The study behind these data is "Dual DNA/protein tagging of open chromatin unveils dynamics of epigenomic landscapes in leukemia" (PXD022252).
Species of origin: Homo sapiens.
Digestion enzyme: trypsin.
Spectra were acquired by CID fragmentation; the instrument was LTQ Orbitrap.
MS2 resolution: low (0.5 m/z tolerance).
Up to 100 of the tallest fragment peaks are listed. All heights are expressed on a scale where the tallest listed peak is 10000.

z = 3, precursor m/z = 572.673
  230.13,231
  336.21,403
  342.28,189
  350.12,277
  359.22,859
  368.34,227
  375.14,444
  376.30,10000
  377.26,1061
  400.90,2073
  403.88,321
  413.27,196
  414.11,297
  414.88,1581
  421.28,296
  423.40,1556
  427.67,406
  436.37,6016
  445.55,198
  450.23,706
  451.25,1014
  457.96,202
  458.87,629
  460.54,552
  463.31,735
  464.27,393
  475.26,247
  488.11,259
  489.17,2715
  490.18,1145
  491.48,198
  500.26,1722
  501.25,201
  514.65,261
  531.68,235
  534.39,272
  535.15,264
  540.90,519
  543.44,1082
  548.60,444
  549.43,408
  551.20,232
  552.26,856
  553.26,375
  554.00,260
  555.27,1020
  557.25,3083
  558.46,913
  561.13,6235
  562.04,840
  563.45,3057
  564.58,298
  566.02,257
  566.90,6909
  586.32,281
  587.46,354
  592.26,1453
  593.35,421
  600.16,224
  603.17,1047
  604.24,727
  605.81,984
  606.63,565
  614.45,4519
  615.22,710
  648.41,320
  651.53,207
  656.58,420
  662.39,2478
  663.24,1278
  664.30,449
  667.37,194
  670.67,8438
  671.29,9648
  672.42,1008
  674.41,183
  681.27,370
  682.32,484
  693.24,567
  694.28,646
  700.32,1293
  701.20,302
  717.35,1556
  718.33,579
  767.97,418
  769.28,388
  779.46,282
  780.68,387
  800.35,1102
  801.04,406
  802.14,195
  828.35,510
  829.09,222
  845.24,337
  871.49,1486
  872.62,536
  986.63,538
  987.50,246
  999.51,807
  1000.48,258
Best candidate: (+229.16)-SLLQEAQNNLK(+229.16) (prob. 0.99)
Elemental formula: C69[13C]8H132N18[15N]2O23 | Calculated monoisotopic mass: 1714.9983 Da | Bond coverage: 8 of 10 | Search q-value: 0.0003 | Source protein: Inositol-pentakisphosphate 2-kinase (IPPK, Q9H8X2) | Precursor neutral mass: 1714.997 Da
Labelled peaks: 359.22 is y4^2+ or y1-17, 376.30 is y1, 377.26 is y1 iso1, 400.90 is b5^2+, 423.40 is y5^2+, 436.37 is b6^2+, 489.17 is y2, 490.18 is y2 iso1, 500.26 is b7^2+, 543.44 is b3, 557.25 is b8^2+, 566.90 is prec-18^3+, 603.17 is y3, 614.45 is b9^2+, 670.67 is b10^2+, 671.29 is b4, 672.42 is b4 iso1, 700.32 is y10^2+ or y4-17, 717.35 is y4, 718.33 is y4 iso1, 800.35 is b5, 871.49 is b6, 872.62 is b6 iso1, 999.51 is b7, 1000.48 is b7 iso1